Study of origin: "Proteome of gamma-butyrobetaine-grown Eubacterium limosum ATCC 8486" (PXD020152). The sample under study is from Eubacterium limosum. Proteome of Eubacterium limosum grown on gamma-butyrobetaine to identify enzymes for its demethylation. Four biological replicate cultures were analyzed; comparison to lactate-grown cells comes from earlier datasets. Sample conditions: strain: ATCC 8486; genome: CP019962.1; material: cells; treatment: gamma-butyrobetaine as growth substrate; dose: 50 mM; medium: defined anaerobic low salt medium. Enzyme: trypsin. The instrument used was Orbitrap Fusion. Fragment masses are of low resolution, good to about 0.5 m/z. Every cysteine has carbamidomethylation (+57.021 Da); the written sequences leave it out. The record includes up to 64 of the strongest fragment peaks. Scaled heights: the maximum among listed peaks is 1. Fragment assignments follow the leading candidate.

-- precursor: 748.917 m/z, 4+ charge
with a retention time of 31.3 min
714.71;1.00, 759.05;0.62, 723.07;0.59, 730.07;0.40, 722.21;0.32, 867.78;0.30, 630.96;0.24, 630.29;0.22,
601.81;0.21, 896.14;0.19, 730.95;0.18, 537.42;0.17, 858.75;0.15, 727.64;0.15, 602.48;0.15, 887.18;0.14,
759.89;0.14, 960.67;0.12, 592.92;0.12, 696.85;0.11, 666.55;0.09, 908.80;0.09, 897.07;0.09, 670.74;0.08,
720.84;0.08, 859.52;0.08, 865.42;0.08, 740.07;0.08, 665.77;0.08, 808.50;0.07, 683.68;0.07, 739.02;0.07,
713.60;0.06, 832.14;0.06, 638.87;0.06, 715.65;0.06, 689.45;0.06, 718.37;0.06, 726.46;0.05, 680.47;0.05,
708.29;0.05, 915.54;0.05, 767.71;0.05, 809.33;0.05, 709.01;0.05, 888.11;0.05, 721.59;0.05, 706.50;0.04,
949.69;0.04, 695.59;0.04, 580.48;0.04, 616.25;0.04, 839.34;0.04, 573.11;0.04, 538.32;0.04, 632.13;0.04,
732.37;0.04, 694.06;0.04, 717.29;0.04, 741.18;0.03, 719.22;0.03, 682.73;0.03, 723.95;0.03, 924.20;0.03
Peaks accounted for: 537.42 is y10^2, 601.81 is y11^2, 730.07 is b14-H2O^2 or y14^2, 759.05 is y15^2, 867.78 is b17^2, 887.18 is b18-H2O^2, 896.14 is b18^2, 908.80 is y18^2, 960.67 is b19^2
Proposed peptides:
* KVIEGSSYVTIVTVGEAGEPHPIIVGNVK (probable)
Formula: C135H222N34O42 | Share of listed intensity explained: 28% | Bond coverage: 5 of 28 | Observed mass: 2991.639 Da | Residues whose order the peaks leave open: K1-I11, V12-V14, G15-A17, P20-K29